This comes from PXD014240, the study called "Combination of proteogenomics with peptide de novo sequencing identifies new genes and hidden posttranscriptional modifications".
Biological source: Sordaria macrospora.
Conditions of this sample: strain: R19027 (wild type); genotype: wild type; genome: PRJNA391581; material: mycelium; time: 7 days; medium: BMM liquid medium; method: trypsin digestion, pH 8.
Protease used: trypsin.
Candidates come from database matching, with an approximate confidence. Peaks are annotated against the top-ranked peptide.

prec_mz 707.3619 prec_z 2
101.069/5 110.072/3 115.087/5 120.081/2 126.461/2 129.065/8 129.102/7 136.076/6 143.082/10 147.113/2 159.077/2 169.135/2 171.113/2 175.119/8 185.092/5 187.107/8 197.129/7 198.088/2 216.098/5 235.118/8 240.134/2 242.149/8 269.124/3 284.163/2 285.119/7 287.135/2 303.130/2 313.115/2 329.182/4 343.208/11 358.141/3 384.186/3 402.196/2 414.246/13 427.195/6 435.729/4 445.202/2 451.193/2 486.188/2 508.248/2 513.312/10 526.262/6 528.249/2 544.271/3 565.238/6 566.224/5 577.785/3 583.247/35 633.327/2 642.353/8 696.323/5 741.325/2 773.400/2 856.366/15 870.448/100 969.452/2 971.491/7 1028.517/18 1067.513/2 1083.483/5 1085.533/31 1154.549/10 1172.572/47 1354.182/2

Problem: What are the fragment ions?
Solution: 115.087 (a2), 143.082 (b2), 159.077 (int. GT), 171.113 (int. AV), 175.119 (y1), 187.107 (int. VS), 198.088 (int. GGT-H2O), 216.098 (int. GGT), 240.134 (int. APA), 242.149 (b3), 303.130 (int. SGGT), 329.182 (b4), 343.208 (y3), 358.141 (int. PME), 414.246 (y4), 435.729 (y8++), 513.312 (y5), 526.262 (b7-H2O), 528.249 (int. PMEVA), 544.271 (b7), 577.785 (y12-H2O++), 642.353 (y6), 773.400 (y7), 870.448 (y8), 971.491 (y9), 1028.517 (y10), 1085.533 (y11), 1154.549 (y12-H2O), 1172.572 (y12)

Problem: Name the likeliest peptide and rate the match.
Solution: AAVSGGTPMEVAPAR
Estimated probability: 0.99
Runners-up: none found

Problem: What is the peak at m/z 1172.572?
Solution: Peak m/z 1172.572 -> y12: the last 12 residues (SGGTPMEVAPAR), charge 1+.

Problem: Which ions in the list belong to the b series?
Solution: b2, b3, b4 and b7.

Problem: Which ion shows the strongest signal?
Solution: m/z 870.448 is assigned as y8, that is, the last 8 residues (PMEVAPAR), charge 1+.

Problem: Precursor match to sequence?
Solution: The calculated m/z is 707.3614, so the error is +0.7 ppm.